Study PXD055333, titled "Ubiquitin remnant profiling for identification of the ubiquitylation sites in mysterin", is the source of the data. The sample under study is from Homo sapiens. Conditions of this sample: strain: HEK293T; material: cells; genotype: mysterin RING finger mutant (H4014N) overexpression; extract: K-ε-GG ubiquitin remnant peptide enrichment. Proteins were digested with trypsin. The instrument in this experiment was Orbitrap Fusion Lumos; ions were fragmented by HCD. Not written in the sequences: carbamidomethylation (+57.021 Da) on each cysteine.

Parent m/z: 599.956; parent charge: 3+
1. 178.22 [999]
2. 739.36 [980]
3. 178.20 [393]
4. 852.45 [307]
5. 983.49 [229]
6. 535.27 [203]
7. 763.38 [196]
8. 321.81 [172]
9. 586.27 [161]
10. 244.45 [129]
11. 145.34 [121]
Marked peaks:
m/z 535.27: y5
m/z 739.36: y7
m/z 852.45: y8
m/z 983.49: y9
m/z 586.27: PDK[GG]M internal
Candidate: ICSPDK[GG]MIGFSETAK
Probability: 90%
Calculated mass: 1796.8437 Da